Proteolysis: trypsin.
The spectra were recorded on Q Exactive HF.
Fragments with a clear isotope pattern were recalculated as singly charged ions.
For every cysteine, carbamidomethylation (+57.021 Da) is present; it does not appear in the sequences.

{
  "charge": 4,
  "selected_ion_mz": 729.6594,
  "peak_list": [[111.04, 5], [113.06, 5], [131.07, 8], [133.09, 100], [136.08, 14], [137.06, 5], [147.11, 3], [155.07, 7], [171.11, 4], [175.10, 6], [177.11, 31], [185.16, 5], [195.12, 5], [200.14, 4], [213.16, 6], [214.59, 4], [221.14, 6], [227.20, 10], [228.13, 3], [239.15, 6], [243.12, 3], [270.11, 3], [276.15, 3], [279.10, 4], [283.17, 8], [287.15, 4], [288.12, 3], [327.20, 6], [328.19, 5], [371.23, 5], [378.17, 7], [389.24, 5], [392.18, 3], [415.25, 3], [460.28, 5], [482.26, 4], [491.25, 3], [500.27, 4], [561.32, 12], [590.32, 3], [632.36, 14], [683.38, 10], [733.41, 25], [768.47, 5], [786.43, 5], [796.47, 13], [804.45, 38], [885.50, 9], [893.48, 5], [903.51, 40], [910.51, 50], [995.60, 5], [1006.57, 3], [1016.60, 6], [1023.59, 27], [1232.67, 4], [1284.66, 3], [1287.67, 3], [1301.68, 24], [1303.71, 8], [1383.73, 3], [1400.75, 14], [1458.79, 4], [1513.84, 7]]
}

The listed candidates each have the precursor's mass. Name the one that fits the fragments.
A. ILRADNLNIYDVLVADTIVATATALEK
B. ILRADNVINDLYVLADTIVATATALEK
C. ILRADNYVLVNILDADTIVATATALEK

(A)

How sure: firm
Interpreted peaks: 136.08 = imm(Y), 147.11 = y1, 171.11 = internal VA, 185.16 = internal VL-CO, 195.12 = y3(2+), 200.14 = internal NL-CO, 213.16 = internal VL, 228.13 = internal NL, 270.11 = internal ADT-H2O, 276.15 = y2, 279.10 = internal YD, 288.12 = internal ADT, 328.19 = internal DVL, 371.23 = y3-H2O, 378.17 = internal YDV, 389.24 = y3, 392.18 = internal IYD, 460.28 = y4, 491.25 = internal IYDV, 561.32 = y5, 632.36 = y6, 683.38 = b6, 733.41 = y7, 768.47 = a7, 786.43 = y8-H2O, 796.47 = b7, 804.45 = y8, 885.50 = y9-H2O, 893.48 = b8-NH3, 903.51 = y9, 910.51 = b8, 995.60 = a9, 1006.57 = b9-NH3, 1016.60 = y10, 1023.59 = b9, 1232.67 = y12, 1284.66 = b11-NH3, 1301.68 = b11, 1303.71 = y13, 1383.73 = b12-NH3, 1400.75 = b12, 1513.84 = b13